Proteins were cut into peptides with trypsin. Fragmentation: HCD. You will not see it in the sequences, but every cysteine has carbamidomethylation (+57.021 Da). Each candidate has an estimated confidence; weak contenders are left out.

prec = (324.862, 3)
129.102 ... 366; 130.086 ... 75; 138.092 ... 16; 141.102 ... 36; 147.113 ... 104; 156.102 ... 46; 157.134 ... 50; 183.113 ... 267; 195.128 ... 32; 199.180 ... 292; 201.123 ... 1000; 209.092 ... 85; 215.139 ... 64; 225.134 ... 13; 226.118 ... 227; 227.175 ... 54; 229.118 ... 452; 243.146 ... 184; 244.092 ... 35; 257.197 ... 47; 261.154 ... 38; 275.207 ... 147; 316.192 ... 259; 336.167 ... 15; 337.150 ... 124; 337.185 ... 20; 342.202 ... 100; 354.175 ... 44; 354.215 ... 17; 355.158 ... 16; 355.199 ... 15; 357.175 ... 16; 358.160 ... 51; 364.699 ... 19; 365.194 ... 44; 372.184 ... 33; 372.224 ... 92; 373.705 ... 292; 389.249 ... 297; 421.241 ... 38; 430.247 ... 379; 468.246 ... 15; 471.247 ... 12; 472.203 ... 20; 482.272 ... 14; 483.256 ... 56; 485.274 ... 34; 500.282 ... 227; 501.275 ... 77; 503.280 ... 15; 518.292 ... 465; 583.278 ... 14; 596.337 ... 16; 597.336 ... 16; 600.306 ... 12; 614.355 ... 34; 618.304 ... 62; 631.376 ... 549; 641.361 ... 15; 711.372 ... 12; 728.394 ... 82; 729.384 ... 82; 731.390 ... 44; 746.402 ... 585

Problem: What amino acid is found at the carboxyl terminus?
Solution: Lysine [K].

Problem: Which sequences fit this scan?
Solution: ILDLENKK (confident, 99%)

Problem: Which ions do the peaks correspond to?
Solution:
201.12: internal-LD-CO
746.40: y6+
631.38: y5+
518.29: y4+
229.12: internal-LD
430.25: y7++
129.10: y1-H2O+
389.25: y3+
373.71: y6++
199.18: a2+
316.19: y5++
500.28: y4-H2O+
243.15: internal-NK
275.21: y2+
147.11: y1+
342.20: b3+
372.22: y3-NH3+
728.39: y6-H2O+
130.09: y1-NH3+
227.18: b2+
358.16: internal-DLE
257.20: y2-H2O+
354.18: internal-ENK-H2O
365.19: y6-NH3++
421.24: y7-H2O++
244.09: internal-EN
485.27: internal-LENK
614.36: y5-NH3+
372.18: internal-ENK
195.13: y3++
472.20: internal-DLEN
364.70: y6-H2O++
357.18: internal-LEN
471.25: internal-LDLE

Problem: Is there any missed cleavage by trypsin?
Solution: Cleavage did not occur after K7; the total is 1.

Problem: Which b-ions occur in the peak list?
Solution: b2 and b3.

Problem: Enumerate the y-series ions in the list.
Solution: y1, y2, y3, y4, y5, y6 and y7.